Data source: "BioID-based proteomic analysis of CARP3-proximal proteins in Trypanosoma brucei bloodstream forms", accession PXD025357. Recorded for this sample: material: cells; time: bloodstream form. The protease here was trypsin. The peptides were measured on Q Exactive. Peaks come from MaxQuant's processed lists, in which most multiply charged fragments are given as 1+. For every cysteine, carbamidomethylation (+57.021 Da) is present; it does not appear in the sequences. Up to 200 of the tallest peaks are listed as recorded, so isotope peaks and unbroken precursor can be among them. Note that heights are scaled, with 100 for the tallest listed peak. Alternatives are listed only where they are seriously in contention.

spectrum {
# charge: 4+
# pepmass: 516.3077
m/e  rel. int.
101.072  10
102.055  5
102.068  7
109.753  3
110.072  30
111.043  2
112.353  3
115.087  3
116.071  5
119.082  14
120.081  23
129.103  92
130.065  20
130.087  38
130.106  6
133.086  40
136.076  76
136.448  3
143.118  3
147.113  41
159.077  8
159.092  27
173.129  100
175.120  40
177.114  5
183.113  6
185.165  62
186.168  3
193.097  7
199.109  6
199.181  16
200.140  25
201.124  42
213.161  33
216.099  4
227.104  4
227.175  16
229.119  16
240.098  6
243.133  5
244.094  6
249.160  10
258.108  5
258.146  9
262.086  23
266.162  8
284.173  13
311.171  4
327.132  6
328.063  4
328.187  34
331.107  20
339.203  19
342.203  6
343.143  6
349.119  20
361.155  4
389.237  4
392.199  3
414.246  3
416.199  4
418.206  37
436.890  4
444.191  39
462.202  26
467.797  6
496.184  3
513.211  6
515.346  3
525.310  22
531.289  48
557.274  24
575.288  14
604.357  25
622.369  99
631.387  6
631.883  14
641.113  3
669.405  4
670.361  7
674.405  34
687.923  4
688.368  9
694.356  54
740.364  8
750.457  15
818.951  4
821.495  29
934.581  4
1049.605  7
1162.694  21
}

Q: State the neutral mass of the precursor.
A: The calculation (m/z − 1.00728) × 4 returns 2061.202 Da.

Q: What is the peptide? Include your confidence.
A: TCSLILIVLDIAKPLQHK
Probability: 99%

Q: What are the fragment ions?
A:
y(1) 147.113
y(2) 284.173
y(4) 525.310
y(5) 622.369
y(6) 750.457
y(7) 821.495
y(8) 934.581
y(8)++ 467.797
y(9) 1049.605
y(10) 1162.694
y(11)++ 631.387
y(12)++ 687.923
b(2) 262.086
b(3) 349.119
b(4) 462.202
b(5) 575.288
b(6) 688.368
y(1)-H2O 129.103
y(1)-NH3 130.087
y(2)-H2O 266.162
b(3)-H2O 331.107
b(4)-H2O 444.191
b(5)-H2O 557.274
b(6)-H2O 670.361
VLD internal 328.187
PLQ internal 339.203
LDI internal 342.203
CSL-H2O internal 343.143
CSL internal 361.155
Imm-Q 101.072
Imm-H 110.072
y(1)-H2O isotope 130.106